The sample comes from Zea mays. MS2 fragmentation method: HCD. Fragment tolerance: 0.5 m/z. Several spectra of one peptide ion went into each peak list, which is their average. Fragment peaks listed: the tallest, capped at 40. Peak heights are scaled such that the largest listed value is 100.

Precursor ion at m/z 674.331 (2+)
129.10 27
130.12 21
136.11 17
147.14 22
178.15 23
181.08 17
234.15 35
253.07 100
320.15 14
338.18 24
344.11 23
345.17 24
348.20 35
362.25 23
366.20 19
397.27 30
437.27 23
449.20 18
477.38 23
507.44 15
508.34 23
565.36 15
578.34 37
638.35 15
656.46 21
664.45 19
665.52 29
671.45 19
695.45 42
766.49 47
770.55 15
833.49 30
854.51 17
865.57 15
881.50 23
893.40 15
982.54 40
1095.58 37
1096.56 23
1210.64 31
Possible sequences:
- HDLTGFVTDQSK	99%
Elemental formula: C58H90N16O21
Theoretical neutral mass: 1346.6466 Da
Bonds covered: 10 of 11
Order not fixed by the main ion series: G5-F6
Interpreted peaks: y1-H2O (129.10), y1 (147.14), y2 (234.15), b2 (253.07), a3 (338.18), y3-NH3 (345.17), b3-H2O (348.20), y3 (362.25), b3 (366.20), b4-H2O (449.20), y4 (477.38), y5 (578.34), precursor-H2O++ (665.52), b6 (671.45), b7 (770.55), y8 (881.50), y9 (982.54), y10 (1095.58), y11 (1210.64)